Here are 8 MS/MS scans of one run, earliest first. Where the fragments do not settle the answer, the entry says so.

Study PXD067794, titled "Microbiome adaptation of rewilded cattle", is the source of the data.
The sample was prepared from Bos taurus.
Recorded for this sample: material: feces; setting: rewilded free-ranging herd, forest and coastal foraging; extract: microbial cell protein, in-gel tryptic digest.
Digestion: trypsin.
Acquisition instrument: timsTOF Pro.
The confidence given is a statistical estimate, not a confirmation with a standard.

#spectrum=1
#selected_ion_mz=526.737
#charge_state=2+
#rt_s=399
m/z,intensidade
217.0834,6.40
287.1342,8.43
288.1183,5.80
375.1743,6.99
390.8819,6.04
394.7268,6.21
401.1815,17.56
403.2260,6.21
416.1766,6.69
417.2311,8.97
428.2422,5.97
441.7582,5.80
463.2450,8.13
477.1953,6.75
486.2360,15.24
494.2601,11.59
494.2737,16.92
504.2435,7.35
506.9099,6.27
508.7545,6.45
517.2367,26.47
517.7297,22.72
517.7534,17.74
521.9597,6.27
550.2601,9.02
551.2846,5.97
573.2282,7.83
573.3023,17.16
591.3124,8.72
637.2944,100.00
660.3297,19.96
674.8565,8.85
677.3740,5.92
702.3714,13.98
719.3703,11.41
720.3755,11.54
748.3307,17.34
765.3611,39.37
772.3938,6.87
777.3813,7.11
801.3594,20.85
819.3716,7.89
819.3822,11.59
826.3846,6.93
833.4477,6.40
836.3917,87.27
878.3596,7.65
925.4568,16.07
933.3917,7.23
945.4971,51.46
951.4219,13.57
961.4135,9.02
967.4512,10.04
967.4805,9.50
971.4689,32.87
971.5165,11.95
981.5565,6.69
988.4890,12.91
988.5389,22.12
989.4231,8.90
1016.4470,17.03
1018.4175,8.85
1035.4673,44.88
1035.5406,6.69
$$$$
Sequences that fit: {"TDAQSM[+15.9949]EVR": "secure"}
Formula: C40H69N13O18S; Matched intensity: 38%; Taxon: Bos taurus
Ions assigned:
- b2, 217.0834
- int(AQS), 287.1342
- b3, 288.1183
- y3, 403.2260
- b4, 416.1766
- precursor-H2O 2+, 517.7297
- y4, 550.2601
- y5-CH4SO, 573.3023
- y5, 637.2944
- y6-NH3, 748.3307
- y6, 765.3611
- y7-CH4SO, 772.3938
- y7-NH3, 819.3716
- y7, 836.3917
- b8, 878.3596
- y8-H2O, 933.3917
- y8, 951.4219

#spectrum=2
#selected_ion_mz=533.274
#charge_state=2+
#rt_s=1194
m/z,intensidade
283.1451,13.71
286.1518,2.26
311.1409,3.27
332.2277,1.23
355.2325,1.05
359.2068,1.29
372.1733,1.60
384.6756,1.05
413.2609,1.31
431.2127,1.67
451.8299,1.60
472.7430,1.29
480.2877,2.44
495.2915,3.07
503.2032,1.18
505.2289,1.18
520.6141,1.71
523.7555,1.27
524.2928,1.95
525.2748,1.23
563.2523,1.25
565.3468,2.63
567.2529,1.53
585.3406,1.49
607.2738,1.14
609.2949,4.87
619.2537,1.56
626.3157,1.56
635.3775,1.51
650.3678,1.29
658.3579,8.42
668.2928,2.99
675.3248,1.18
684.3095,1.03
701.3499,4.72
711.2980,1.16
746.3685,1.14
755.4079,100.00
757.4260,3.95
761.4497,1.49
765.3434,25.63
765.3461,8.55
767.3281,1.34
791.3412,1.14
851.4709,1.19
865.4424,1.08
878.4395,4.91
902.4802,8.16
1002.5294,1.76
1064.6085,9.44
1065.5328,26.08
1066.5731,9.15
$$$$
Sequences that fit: {"YFPYYGKK": "secure"}
Formula: C55H72N10O12; Matched intensity: 48%
Ions assigned:
- a2, 283.1451
- b2, 311.1409
- y3, 332.2277
- y4, 495.2915
- y5, 658.3579
- y6, 755.4079
- b6, 791.3412
- y7, 902.4802

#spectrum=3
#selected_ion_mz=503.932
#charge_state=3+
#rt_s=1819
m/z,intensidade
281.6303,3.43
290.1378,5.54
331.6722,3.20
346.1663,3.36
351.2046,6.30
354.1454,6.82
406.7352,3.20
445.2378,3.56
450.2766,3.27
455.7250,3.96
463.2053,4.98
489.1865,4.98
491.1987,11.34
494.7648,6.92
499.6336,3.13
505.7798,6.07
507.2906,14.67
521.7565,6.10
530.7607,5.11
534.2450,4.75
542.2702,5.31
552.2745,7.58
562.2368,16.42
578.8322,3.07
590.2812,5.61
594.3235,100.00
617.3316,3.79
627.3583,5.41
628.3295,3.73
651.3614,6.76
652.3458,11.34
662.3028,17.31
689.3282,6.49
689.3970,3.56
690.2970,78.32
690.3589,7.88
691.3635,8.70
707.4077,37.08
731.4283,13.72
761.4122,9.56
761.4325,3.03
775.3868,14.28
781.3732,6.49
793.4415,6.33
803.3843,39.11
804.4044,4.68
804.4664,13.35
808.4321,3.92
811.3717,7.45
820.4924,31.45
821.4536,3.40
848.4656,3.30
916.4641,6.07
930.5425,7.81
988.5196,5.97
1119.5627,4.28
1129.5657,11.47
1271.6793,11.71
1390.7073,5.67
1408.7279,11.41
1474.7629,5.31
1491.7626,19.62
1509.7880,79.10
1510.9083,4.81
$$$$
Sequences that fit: {"THDHAQLLSGVGFK": "secure"}
Formula: C67H104N20O20; Matched intensity: 68%; Taxon: Bos taurus
Ions assigned:
- y3, 351.2046
- b3, 354.1454
- y4, 450.2766
- a4, 463.2053
- b4, 491.1987
- y5, 507.2906
- b10-H2O 2+, 521.7565
- b10 2+, 530.7607
- a5, 534.2450
- b5, 562.2368
- y11 2+, 578.8322
- y6, 594.3235
- a6, 662.3028
- y7-H2O, 689.3970
- b6, 690.2970
- y7, 707.4077
- a7, 775.3868
- b7, 803.3843
- y8, 820.4924
- b8, 916.4641
- y9-H2O, 930.5425
- y12, 1271.6793
- y13-H2O, 1390.7073
- y13, 1408.7279
- precursor, 1509.7880

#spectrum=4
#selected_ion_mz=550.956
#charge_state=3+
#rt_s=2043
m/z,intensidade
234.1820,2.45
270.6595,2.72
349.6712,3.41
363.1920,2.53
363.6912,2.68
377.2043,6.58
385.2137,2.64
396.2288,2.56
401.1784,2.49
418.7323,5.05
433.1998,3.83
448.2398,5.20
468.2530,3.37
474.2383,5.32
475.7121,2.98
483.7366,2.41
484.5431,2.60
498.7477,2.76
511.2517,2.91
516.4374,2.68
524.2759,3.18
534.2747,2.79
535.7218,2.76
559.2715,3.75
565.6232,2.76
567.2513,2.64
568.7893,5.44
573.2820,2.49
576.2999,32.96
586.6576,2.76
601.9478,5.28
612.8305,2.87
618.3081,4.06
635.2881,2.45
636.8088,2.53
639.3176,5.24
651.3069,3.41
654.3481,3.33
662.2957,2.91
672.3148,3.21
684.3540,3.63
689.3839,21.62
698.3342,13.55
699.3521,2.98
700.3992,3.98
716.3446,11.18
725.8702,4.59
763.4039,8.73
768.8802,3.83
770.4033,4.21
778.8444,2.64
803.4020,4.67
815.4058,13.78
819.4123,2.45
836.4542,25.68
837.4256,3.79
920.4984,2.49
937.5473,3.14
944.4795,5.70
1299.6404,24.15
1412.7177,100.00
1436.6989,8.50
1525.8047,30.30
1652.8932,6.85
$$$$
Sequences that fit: {"LEKDETVFLQATEK": "probable"}
Formula: C73H119N17O26; Matched intensity: 32%; Taxon: Bos taurus
Ions assigned:
- b6-H2O 2+, 349.6712
- y3, 377.2043
- y7 2+, 418.7323
- y4, 448.2398
- b4-H2O, 468.2530
- y5-NH3, 559.2715
- y5, 576.2999
- y6, 689.3839
- b6-H2O, 698.3342
- b6, 716.3446
- b7, 815.4058
- y7, 836.4542
- b8-H2O, 944.4795

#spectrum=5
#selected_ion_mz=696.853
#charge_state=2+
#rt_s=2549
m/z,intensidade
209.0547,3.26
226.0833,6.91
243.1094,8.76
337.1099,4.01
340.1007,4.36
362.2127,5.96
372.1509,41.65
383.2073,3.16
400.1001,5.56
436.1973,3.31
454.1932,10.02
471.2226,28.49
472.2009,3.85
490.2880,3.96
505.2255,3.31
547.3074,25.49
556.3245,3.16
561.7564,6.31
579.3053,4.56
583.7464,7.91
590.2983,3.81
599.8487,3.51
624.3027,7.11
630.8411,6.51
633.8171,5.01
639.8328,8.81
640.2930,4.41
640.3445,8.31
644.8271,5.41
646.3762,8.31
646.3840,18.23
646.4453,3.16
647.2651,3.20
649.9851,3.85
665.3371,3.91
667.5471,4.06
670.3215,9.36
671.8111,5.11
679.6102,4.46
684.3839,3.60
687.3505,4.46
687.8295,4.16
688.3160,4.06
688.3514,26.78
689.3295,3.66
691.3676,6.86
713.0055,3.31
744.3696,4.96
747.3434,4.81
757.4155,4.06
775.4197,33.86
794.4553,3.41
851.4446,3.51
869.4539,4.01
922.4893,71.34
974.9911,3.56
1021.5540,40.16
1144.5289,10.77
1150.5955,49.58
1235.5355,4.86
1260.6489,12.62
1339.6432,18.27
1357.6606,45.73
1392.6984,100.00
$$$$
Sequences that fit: {"NQEVFEVGTELK": "secure"}
Formula: C61H97N15O22; Matched intensity: 59%; Taxon: Bos taurus
Ions assigned:
- b2-NH3, 226.0833
- b2, 243.1094
- b3, 372.1509
- b4-NH3, 454.1932
- b4, 471.2226
- y4, 490.2880
- int(EVFE), 505.2255
- y5, 547.3074
- y11 2+, 639.8328
- y6, 646.3762
- y7-H2O, 757.4155
- y7, 775.4197
- y8, 922.4893
- y9, 1021.5540
- y10, 1150.5955
- y11-H2O, 1260.6489
- precursor, 1392.6984

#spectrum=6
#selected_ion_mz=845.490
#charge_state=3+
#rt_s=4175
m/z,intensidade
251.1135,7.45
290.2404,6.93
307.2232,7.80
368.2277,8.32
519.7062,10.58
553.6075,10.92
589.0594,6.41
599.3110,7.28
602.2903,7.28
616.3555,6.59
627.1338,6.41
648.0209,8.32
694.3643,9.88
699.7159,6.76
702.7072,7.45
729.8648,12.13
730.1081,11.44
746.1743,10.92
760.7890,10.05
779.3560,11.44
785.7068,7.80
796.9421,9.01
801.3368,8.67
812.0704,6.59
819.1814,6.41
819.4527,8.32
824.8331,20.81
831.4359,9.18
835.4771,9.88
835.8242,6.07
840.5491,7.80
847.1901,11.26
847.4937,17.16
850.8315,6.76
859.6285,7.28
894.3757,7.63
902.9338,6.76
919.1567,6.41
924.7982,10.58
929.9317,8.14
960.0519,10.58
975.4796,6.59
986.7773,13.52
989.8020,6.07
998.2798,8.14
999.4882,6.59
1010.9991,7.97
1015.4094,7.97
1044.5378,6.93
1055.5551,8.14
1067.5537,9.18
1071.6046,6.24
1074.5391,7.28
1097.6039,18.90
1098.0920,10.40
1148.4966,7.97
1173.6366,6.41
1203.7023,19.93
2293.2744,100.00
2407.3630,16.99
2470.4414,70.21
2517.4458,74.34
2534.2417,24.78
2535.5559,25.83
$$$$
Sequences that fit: {"KIVGAM[+15.9949]VQIITYRDYLPLVLGR": "uncertain"}
Ions assigned:
- b6-NH3, 599.3110
- b6, 616.3555
- y16 2+, 960.0519
- y19 2+, 1097.6039
- y21 2+, 1203.7023
- y20, 2293.2744

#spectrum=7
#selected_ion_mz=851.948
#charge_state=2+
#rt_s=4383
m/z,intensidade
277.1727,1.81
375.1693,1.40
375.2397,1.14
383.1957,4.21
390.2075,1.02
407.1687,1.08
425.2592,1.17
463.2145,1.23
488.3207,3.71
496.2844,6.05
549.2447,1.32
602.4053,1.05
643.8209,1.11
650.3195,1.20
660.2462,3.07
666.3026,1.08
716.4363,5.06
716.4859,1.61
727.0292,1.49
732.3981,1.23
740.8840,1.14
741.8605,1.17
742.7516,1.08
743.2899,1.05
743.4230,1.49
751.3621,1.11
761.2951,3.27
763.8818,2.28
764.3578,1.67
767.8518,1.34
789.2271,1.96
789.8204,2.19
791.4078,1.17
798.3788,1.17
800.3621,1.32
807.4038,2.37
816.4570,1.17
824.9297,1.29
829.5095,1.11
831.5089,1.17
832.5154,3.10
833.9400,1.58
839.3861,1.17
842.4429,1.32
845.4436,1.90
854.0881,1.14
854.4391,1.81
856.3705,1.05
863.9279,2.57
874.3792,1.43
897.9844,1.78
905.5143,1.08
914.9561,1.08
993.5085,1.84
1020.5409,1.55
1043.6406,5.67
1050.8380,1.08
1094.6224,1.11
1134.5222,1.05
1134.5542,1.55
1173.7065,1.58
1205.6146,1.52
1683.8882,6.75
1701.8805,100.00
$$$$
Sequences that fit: {"GAGTDEETLIDIIVTR": "probable"}
Formula: C72H123N19O28; Matched intensity: 12%
Ions assigned:
- y3, 375.2397
- y4, 488.3207
- b7, 660.2462
- y6, 716.4363
- b8-H2O, 743.2899
- b8, 761.2951
- y7, 829.5095
- b9-H2O, 856.3705
- b9, 874.3792
- y9, 1043.6406

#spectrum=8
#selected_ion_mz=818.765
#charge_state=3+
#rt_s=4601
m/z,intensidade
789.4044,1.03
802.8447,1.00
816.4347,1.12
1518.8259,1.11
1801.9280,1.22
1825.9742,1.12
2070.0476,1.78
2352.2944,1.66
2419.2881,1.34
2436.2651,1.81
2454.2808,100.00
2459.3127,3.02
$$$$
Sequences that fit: {"[+42.0106]-TKLEDHLEGIINIFHQYSVR": "uncertain"}
Ions assigned:
- y6, 789.4044
- b13, 1518.8259
- y15, 1825.9742
- y17, 2070.0476
- precursor, 2454.2808